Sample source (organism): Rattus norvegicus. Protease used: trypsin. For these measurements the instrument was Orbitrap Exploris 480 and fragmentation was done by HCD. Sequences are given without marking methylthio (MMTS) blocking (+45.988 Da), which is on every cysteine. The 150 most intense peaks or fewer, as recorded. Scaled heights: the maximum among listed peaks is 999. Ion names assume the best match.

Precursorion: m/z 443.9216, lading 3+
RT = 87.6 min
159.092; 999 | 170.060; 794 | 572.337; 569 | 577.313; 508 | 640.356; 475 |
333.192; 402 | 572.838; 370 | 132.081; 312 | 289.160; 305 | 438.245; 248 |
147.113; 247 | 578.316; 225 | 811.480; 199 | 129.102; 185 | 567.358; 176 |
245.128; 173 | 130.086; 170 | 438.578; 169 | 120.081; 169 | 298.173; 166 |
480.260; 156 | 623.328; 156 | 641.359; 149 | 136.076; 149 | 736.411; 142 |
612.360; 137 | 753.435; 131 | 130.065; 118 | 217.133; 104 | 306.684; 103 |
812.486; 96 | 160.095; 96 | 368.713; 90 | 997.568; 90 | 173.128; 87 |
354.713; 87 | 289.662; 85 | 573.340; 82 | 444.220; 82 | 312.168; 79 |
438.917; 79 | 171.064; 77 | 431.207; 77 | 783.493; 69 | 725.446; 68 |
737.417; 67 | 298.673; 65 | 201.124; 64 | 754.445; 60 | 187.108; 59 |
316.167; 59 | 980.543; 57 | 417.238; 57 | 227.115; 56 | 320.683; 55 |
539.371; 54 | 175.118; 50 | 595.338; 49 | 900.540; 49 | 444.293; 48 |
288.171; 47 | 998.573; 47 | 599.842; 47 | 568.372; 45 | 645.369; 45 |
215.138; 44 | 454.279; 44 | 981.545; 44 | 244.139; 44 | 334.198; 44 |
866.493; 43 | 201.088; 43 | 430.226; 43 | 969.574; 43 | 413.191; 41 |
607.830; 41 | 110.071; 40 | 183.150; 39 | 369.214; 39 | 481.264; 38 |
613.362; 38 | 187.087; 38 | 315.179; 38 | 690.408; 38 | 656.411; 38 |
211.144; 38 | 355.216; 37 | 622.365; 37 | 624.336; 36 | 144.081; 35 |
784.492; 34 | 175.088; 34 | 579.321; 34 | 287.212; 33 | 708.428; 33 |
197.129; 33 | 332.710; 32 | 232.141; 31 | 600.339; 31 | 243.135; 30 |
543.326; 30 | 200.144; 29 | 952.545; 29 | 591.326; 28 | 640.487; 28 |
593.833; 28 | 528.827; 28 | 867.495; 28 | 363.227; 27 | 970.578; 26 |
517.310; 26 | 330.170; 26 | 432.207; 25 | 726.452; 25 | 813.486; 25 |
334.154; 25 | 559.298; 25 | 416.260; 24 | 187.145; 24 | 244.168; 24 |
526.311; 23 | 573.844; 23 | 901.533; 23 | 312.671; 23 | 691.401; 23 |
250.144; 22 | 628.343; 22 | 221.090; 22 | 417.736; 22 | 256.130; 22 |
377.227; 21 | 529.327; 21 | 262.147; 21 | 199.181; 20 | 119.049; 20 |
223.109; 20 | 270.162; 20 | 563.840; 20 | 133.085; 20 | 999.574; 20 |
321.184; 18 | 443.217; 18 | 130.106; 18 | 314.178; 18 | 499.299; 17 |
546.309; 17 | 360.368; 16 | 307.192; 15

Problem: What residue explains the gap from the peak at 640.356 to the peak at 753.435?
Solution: For a gap of 113.079, the match is leucine or isoleucine (L/I), with residue mass 113.084.

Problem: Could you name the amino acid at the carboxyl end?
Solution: Lysine, written K.

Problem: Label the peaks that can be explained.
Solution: immonium F at 120.081, y1-H2O at 129.102, y1-NH3 at 130.086, y1-H2O isotope at 130.106, y1 at 147.113, immonium W at 159.092, immonium W isotope at 160.095, internal PL-CO at 183.150, internal PL at 211.144, internal PF-CO at 217.133, internal SR at 244.139, internal PF at 245.128, y4 2+ at 289.160, y4 2+ isotope at 289.662, b5-NH3 2+ at 312.168, b5-NH3 2+ isotope at 312.671, y2-H2O at 315.179, y2-NH3 at 316.167, b5 2+ at 320.683, b5 2+ isotope at 321.184, y2 at 333.192, internal FW at 334.154, y2 isotope at 334.198, b6-NH3 2+ at 368.713, b6-NH3 2+ isotope at 369.214, b6 2+ at 377.227, b3-NH3 at 413.191, b7-NH3 2+ at 417.238, b7-NH3 2+ isotope at 417.736, b3 at 430.226, internal PFW at 431.207, internal PFW isotope at 432.207, precursor-NH3 3+ at 438.245, precursor-NH3 3+ isotope at 438.578, precursor-NH3 3+ 2nd isotope at 438.917, internal SRPL at 454.279, y3 at 480.260, y3 isotope at 481.264, y8 2+ at 528.827, y8 2+ isotope at 529.327, y9 2+ at 572.337, y9 2+ isotope at 572.838, y9 2+ 2nd isotope at 573.340, y9 2+ 3rd isotope at 573.844, y4 at 577.313, y4 isotope at 578.316, y4 2nd isotope at 579.321, a5 at 612.360, a5 isotope at 613.362, b5-NH3 at 623.328, b5-NH3 isotope at 624.336, b5 at 640.356, b5 isotope at 641.359, y5 at 690.408, a6 at 725.446, a6 isotope at 726.452, b6-NH3 at 736.411, b6-NH3 isotope at 737.417, b6 at 753.435, b6 isotope at 754.445, y7 at 900.540, a8 at 969.574, a8 isotope at 970.578, b8-NH3 at 980.543, b8-NH3 isotope at 981.545, b8 at 997.568, b8 isotope at 998.573, b8 2nd isotope at 999.574

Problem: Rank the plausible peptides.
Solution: WSRPLLPFWK
Assignment confidence: 99%

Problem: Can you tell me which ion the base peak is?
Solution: Peak m/z 159.092 -> immonium W: the immonium ion of tryptophan.

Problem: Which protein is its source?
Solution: Sterol 26-hydroxylase, mitochondrial (Cyp27a1, P17178), residues 262 to 271.